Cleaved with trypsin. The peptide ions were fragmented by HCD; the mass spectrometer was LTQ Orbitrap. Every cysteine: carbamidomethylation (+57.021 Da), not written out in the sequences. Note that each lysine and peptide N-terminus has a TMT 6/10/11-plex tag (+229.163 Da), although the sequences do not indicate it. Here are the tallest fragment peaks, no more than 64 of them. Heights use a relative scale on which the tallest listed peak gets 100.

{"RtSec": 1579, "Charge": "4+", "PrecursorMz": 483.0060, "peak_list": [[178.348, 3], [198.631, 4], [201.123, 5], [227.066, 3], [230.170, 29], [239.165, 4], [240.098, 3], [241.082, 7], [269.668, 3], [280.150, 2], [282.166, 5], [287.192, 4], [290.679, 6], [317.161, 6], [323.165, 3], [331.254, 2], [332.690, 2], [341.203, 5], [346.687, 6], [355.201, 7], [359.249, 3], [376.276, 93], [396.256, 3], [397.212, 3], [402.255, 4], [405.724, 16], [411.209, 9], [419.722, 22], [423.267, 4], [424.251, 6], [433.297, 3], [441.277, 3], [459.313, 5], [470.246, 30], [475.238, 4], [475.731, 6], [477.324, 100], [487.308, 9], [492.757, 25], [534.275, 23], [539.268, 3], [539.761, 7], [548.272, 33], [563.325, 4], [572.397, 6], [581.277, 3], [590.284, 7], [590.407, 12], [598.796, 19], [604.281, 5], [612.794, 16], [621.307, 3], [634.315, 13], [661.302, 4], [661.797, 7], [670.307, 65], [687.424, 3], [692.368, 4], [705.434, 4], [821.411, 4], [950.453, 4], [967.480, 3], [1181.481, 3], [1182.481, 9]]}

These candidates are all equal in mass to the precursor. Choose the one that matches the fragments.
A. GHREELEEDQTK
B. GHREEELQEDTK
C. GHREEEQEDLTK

C, GHREEEQEDLTK.

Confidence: confident
Peak assignments: y2 (477.324) | y1 (376.276) | b9++ (670.307) | b7++ (548.272) | cleaved tag (230.170) | b5++ (419.722) | b8++ (612.794) | y3 (590.407) | b5-NH3++ (411.209) | b9-NH3++ (661.797) | b4++ (355.201) | b7-NH3++ (539.761) | b4-NH3++ (346.687) | y3-H2O (572.397) | b6-NH3++ (475.731) | b3++ (290.679) | b2 (424.251) | y2-H2O (459.313) | b8-NH3++ (604.281) | b3-NH3++ (282.166) | b5-NH3 (821.411) | b6-NH3 (950.453) | b3-NH3 (563.325) | y4 (705.434) | b6-H2O++ (475.238) | b9-H2O++ (661.302) | b4-NH3 (692.368) | b1 (287.192) | y2++ (239.165) | b6 (967.480) | b6+++ (323.165) | a2 (396.256) | y1-NH3 (359.249) | b7-H2O++ (539.268) | y4-H2O (687.424) | b5+++ (280.150)